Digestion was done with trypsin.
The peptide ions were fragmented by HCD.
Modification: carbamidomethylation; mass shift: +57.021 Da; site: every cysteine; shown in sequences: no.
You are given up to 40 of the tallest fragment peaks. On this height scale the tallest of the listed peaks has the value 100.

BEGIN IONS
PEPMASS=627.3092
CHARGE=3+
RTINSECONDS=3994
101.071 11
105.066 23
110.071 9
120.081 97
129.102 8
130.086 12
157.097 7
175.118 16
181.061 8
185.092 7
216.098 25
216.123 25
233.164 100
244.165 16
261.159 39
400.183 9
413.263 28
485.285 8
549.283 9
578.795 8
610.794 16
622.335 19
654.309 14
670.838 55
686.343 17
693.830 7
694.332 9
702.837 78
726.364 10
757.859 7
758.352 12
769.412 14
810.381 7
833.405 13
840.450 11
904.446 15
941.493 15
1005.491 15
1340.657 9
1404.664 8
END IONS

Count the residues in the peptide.
Residue count: 16.

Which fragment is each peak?
175.118 y1 | 549.283 y4 | 686.343 y5 | 833.405 y6 | 904.446 y7 | 1005.491 y8 | 610.794 y10^2+ | 654.309 y11^2+ | 1404.664 y12 | 702.837 y12^2+ | 810.381 y14^2+ | 261.159 b2 | 485.285 y4-CH4SO | 769.412 y6-CH4SO | 840.450 y7-CH4SO | 941.493 y8-CH4SO | 578.795 y10-CH4SO^2+ | 670.838 y12-CH4SO^2+ | 693.830 y12-H2O^2+ | 757.859 y13-H2O^2+ | 758.352 y13-NH3^2+ | 233.164 a2 | 157.097 internal PS-CO | 185.092 internal PS | 216.098 internal SQ | 400.183 internal SQPS | 101.071 Q immonium | 110.071 H immonium | 120.081 F immonium | 694.332 y12-H2O^2+ isotope

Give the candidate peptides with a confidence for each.
LFSQPSSQTAFHM(ox)QVR - firm, 99%